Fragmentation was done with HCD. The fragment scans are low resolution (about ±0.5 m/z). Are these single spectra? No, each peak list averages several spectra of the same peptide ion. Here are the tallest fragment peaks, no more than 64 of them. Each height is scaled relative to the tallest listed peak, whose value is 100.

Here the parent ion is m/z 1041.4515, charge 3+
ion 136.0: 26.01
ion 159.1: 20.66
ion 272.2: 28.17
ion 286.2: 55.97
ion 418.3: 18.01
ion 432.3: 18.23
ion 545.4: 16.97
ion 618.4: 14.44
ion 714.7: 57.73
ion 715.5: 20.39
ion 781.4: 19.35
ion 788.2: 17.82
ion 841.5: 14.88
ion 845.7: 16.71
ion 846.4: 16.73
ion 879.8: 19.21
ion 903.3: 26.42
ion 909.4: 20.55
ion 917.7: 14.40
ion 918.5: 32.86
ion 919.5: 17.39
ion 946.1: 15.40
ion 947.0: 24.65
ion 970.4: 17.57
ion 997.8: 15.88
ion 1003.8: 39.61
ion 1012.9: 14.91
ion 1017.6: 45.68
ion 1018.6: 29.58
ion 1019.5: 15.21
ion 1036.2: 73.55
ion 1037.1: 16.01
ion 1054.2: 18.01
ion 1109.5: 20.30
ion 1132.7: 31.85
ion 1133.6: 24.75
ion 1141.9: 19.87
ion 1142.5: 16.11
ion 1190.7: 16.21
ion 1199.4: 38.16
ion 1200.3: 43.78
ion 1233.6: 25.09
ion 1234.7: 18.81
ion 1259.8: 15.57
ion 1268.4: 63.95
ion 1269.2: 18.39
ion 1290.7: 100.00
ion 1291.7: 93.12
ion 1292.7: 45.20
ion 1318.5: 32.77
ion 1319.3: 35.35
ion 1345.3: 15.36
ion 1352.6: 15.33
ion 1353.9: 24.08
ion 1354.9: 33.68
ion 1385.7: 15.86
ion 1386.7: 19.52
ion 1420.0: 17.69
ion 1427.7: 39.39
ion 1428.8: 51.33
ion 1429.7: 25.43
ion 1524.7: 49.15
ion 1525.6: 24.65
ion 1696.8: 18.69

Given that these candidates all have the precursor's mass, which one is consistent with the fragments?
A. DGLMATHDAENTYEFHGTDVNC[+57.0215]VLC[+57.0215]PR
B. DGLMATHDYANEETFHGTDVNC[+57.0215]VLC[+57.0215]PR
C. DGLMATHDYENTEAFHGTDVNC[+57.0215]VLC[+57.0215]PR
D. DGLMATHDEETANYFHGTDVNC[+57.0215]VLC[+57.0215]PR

Which one? D, DGLMATHDEETANYFHGTDVNC[+57.0215]VLC[+57.0215]PR. The matched b and y ions number 18 for A, 18 for B, 18 for C and 21 for D.

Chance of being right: 99%
Marked peaks: 136.0 [Imm-Y] | 272.2 [y2] | 286.2 [b3] | 432.3 [y3] | 545.4 [y4] | 618.4 [y15 3+] | 714.7 [y12 2+] | 788.2 [y13 2+] | 841.5 [b8] | 845.7 [y21 3+] | 918.5 [y7] | 919.5 [y7 iso1] | 970.4 [b9] | 1012.9 [y17 2+] | 1017.6 [y8] | 1018.6 [y8 iso1] | 1132.7 [y9] | 1133.6 [y9 iso1] | 1141.9 [y19 2+] | 1199.4 [y20 2+] | 1233.6 [y10] | 1234.7 [y10 iso1] | 1290.7 [y11] | 1291.7 [y11 iso1] | 1318.5 [y22 2+] | 1353.9 [y23 2+] | 1385.7 [b13] | 1427.7 [y12]